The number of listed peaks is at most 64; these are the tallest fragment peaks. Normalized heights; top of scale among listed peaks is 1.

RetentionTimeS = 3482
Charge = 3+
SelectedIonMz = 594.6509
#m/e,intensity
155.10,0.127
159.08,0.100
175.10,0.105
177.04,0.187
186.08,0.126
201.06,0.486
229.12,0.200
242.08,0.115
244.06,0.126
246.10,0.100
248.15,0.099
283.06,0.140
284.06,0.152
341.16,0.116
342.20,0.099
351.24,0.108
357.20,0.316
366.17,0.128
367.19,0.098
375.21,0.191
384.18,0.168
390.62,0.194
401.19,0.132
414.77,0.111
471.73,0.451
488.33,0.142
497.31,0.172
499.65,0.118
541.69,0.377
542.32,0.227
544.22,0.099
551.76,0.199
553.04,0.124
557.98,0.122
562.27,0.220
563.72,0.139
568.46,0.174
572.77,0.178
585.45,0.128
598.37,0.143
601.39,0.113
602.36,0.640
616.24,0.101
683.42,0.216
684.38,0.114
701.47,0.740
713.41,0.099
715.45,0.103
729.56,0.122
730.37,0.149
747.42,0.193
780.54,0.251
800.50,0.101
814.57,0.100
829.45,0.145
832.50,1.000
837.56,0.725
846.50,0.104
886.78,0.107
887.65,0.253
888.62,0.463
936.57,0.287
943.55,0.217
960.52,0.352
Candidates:
1. QFASQANVVGPWIQTK(+8.01), almost certain, 99%
Mods: a heavy SILAC label on K16
Molecular formula: C75[13C]6H124N20[15N]2O23
Theoretical neutral mass: 1780.9352 Da
Precursor mass error: -2.4 ppm
Matched intensity: 23%
Bonds covered: 9 of 15
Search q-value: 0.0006
Organism: Homo sapiens
Order taken from the database: Q1-Q5, A6-N7, Q14-T15
Labelled peaks: 837.56 (y(7)+), 936.57 (y(8)+), 780.54 (y(6)+), 562.27 (b(5)+), 683.42 (y(5)+), 747.42 (b(7)+), 497.31 (y(4)+), 384.18 (y(3)+), 730.37 (b(7)-NH3+), 155.10 (y(1)+), 684.38 (y(5)+ isotope), 414.77 (b(8)-H2O++), 846.50 (b(8)+), 159.08 (imm W), 814.57 (b(15)++), 248.15 (a(2)+)

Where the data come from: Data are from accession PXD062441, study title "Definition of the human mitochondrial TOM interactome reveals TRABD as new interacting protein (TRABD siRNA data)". The sample was prepared from Homo sapiens. Experimental condition: strain: HEK293 Flp-In T-REx; material: whole cell lysate; medium: SILAC DMEM high glucose with 10% dialyzed FBS; time: 72 h after siRNA transfection; silac mix: TRABD siRNA versus non-targeting siRNA. The peptides result from digestion with trypsin. The instrument in this experiment was Orbitrap Ascend; ions were fragmented by HCD. Fragment tolerance: 0.5 m/z.